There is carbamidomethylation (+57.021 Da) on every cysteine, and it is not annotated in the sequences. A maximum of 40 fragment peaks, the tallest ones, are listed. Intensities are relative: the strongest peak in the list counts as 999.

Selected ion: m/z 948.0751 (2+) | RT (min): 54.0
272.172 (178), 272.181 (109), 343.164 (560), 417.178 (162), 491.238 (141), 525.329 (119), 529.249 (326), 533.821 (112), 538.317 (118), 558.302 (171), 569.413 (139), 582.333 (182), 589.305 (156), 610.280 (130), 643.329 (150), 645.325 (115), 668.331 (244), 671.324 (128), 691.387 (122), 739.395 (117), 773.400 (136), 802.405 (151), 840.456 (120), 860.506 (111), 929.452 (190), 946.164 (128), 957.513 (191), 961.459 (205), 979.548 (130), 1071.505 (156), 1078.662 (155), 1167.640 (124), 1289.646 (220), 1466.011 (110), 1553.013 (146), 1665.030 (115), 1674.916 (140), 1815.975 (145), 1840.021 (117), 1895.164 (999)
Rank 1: DVQWLQTITKLPILVK
Reliability: tentative
Fragment ions:
b3	343.16
b4	529.25
y13	1553.01
y5	569.41

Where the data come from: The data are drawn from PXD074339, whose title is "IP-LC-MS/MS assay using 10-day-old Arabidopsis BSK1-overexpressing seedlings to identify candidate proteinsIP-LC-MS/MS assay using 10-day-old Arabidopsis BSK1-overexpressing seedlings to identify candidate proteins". This one is from Arabidopsis thaliana. Sample conditions: material: seedlings; time: 10 days; extract: anti-GFP immunoprecipitation. Digestion: trypsin. Data were collected with CID fragmentation on timsTOF Pro.